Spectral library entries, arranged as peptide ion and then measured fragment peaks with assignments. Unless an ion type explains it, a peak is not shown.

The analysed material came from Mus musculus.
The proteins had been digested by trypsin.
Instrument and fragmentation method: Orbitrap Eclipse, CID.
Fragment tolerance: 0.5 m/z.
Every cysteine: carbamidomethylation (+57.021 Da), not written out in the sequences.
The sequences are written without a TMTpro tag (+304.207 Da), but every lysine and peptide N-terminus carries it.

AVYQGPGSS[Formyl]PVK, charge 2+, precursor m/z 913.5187
[376.4:586] b1;
[451.3:986] y1;
[638.3:892] b3;
[647.3:909] y3;
[762.2:500] y4;
[766.4:736] b4;
[823.3:604] b5;
[904.3:433] precursor-H2O++;
[1003.5:701] y7;
[1060.5:739] y8;
[1064.6:592] b8;
[1351.7:1000] y10
Assignment confidence: 0.90

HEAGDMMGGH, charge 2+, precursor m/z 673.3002
[270.2:319] y3;
[401.2:234] y4;
[407.9:184] b5++;
[642.4:442] b3;
[814.3:421] b5;
[1190.6:1000] b9
Assignment confidence: 0.95